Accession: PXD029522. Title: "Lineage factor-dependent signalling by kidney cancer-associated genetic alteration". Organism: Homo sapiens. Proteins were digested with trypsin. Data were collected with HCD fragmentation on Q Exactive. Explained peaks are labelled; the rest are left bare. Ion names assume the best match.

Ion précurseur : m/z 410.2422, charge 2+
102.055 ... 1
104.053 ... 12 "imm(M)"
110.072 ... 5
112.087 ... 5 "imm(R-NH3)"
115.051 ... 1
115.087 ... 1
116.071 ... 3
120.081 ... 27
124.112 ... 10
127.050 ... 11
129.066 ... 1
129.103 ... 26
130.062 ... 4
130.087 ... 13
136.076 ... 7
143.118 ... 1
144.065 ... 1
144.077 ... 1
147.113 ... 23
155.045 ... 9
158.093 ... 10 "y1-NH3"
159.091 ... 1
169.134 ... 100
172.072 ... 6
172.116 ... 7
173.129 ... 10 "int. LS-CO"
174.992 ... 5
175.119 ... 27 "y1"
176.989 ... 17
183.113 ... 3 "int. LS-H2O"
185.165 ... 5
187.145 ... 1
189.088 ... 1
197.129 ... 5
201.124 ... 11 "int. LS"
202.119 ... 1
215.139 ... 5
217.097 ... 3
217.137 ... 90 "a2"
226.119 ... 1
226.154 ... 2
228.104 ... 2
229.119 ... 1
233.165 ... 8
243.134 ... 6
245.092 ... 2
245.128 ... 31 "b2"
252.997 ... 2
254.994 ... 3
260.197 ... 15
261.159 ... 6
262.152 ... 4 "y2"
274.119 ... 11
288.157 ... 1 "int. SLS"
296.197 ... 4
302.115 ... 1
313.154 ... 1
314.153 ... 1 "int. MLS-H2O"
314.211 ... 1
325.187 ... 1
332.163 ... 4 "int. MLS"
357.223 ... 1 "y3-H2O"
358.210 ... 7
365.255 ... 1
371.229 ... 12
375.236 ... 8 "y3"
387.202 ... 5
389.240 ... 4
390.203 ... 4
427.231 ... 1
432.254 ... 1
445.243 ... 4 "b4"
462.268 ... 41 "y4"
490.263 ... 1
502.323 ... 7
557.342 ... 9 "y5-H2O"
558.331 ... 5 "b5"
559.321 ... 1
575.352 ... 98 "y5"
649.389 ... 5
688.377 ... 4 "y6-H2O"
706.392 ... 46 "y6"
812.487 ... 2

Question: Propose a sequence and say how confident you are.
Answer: IMLSLSR
Estimated confidence: high

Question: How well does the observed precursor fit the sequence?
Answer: Taking 410.2415 as the calculated m/z, the error equals +1.8 ppm.

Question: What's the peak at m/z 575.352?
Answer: The peak at m/z 575.352 belongs to y5, i.e. the last 5 residues (LSLSR), charge 1+.

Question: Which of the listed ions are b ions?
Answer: b2, b4 and b5.

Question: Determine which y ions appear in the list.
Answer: y1, y2, y3, y4, y5 and y6.